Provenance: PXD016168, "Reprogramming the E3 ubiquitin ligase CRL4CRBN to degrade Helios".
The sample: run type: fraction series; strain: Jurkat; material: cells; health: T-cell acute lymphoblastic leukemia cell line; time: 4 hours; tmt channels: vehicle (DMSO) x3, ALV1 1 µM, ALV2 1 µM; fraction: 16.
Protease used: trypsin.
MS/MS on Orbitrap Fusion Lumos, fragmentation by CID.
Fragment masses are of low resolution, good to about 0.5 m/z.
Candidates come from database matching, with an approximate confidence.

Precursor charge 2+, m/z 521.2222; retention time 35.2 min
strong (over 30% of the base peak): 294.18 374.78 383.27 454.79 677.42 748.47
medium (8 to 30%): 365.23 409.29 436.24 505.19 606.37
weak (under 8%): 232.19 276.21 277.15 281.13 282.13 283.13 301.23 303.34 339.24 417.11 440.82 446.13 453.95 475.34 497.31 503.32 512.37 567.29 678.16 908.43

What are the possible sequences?
1. (tmt)-NMMAAC(cam)D: 99%

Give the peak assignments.
276.21 y2-H2O, 294.18 y2, 365.23 y3, 436.24 y4, 475.34 b2, 512.37 precursor-H2O++, 567.29 y5, 606.37 b3, 677.42 b4, 748.47 b5, 908.43 b6